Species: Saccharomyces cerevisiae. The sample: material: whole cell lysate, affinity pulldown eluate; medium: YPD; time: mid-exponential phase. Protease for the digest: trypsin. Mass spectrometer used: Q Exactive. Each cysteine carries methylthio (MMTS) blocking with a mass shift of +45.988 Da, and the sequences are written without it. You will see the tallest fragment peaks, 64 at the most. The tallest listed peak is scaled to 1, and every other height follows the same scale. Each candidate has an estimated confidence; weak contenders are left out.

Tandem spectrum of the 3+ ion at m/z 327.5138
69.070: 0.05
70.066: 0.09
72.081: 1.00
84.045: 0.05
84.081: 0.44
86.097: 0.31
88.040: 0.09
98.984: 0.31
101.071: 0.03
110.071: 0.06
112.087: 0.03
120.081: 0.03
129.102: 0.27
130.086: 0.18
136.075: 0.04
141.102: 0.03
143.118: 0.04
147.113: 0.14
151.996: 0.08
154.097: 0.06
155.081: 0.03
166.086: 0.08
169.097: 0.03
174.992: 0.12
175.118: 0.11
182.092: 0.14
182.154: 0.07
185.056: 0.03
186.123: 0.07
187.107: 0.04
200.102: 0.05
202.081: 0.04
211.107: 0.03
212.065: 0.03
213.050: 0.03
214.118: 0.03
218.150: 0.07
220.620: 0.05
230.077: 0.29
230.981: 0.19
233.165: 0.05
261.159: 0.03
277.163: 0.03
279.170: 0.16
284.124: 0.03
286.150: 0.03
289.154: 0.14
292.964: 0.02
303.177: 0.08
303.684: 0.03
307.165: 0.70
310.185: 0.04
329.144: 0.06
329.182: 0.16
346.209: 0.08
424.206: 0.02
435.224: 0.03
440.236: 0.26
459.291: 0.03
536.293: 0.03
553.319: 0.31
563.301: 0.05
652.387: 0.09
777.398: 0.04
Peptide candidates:
- VDNVLHQR (0.99)
Chemical formula: C41H69N15O13
Theoretical neutral mass: 979.5199 Da
Share of listed intensity explained: 36%
Source protein: Transcriptional modulator WTM1 (WTM1, Q12363)
What each peak is: immonium V 72.081 | immonium Q-NH3 84.045 | immonium L/I 86.097 | immonium D 88.040 | immonium Q 101.071 | immonium H 110.071 | immonium R-NH3 112.087 | y1 175.118 | a2 187.107 | y3++ 220.620 | y4++ 277.163 | y2-NH3 286.150 | y2 303.177 | b3 329.144 | y3 440.236 | y4-NH3 536.293 | y4 553.319 | y5 652.387